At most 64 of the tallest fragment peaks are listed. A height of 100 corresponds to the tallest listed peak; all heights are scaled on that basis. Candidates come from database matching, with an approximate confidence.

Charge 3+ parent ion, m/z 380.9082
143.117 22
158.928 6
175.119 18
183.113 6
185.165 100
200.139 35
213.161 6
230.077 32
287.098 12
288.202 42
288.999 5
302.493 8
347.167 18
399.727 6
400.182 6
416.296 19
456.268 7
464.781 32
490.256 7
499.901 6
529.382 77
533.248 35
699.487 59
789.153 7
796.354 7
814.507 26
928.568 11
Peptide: LVNDGLIIRK
Estimated confidence: 0.99
Competing matches: none
PTMs: none
Mass error: +0.1 ppm
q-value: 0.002
From protein: Large ribosomal subunit protein eL19 (rpl-19, O02639)
Protein positions: 44-53
Order taken from the database: L1-V2, G5-L6, I8-K10
Assignments:
| m/z | ion |
|---|---|
| 416.296 | y3 |
| 529.382 | y4 |
| 699.487 | y6 |
| 814.507 | y7 |
| 928.568 | y8 |
| 464.781 | y8^2 |
| 213.161 | b2 |
| 200.139 | y3-NH3^2 |
| 456.268 | y8-NH3^2 |
| 185.165 | a2 |
| 230.077 | internal ND |
| 287.098 | internal NDG |
| 400.182 | internal NDGL |

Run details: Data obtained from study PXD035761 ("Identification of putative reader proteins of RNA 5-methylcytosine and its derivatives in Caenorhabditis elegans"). Sample organism: Caenorhabditis elegans. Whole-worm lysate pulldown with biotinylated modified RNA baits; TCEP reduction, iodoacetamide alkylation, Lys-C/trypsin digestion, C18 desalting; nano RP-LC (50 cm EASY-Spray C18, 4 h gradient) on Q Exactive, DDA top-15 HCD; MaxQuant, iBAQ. Protease used: trypsin. Tandem mass spectra were obtained on Q Exactive. Multiply charged fragments may be listed at their singly charged m/z, since the data were charge-deconvoluted.